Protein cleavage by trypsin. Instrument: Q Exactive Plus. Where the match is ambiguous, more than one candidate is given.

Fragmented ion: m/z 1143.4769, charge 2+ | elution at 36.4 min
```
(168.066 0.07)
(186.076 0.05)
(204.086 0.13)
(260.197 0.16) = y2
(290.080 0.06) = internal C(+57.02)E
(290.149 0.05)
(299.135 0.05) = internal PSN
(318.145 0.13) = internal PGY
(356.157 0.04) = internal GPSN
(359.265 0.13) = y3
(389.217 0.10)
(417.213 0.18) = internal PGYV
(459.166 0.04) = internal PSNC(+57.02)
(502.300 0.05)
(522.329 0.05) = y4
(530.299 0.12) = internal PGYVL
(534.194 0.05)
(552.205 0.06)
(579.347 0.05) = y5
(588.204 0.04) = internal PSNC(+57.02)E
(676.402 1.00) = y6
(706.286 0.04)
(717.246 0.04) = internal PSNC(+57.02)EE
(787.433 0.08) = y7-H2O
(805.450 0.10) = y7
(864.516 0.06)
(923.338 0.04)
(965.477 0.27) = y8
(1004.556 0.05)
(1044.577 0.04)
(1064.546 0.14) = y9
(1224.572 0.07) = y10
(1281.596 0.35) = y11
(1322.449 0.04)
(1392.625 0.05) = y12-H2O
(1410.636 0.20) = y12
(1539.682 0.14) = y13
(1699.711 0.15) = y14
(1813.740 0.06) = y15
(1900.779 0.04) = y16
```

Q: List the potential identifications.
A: GSSGPSNC(+57.02)EEGC(+57.02)VC(+57.02)EPGYVLK
Confidence: 99%

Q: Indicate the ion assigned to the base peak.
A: The peak at m/z 676.402 is the ion y6, which here means the last 6 residues (PGYVLK), charge 1+.

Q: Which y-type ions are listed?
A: y2, y3, y4, y5, y6, y7, y8, y9, y10, y11, y12, y13, y14, y15 and y16.

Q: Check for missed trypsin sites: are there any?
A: The peptide contains none.